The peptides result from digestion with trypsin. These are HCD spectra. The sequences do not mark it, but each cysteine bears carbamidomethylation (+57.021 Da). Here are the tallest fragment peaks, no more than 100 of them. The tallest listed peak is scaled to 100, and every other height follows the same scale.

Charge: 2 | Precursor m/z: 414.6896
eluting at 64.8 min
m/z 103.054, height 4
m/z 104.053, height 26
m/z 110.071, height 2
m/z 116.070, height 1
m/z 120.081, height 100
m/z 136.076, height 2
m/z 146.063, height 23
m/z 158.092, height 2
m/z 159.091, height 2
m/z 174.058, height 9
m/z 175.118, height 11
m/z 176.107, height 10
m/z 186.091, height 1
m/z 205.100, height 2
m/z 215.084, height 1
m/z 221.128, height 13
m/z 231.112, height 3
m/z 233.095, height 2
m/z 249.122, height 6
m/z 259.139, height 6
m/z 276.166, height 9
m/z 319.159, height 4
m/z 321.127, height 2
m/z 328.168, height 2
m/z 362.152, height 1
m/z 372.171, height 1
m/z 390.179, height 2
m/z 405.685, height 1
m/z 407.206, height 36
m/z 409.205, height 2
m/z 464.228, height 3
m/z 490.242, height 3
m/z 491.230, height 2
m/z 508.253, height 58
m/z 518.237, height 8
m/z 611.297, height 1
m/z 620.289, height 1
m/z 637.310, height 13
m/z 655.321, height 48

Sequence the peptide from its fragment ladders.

Taking the precursor at m/z 414.6896 with its charge of 2+, we get a neutral mass of 827.365 Da.

The y-ion series, read from the C-terminus, with a start of 19.018 (water plus a proton):
y1 175.118: +156.100 = R
y2 276.166: +101.048 = T
y3 407.206: +131.040 = M
y4 508.253: +101.047 = T
y5 655.321: +147.068 = F
The last y ion falls 173.05 short of MH+, which corresponds to M with the terminal +42.01

Reading from the N-terminal end, the b series starts at a proton (1.007):
b1 174.058: +173.051 = M with the terminal +42.01
b2 321.127: +147.069 = F

The matching peptide is (+42.01)-MFTMTR; 827.367 Da is its calculated mass.

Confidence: secure
Explained peaks: 104.053 = M immonium, 120.081 = F immonium, 146.063 = a(1), 158.092 = y(1)-NH3, 174.058 = b(1), 175.118 = y(1), 205.100 = int. TM-CO, 215.084 = int. TM-H2O, 221.128 = int. FT-CO, 231.112 = int. FT-H2O, 233.095 = int. TM, 249.122 = int. FT, 259.139 = y(2)-NH3, 276.166 = y(2), 319.159 = y(5)-H2O²⁺, 321.127 = b(2), 328.168 = y(5)²⁺, 390.179 = y(3)-NH3, 405.685 = p-H2O²⁺, 407.206 = y(3), 490.242 = y(4)-H2O, 491.230 = y(4)-NH3, 508.253 = y(4), 637.310 = y(5)-H2O, 655.321 = y(5)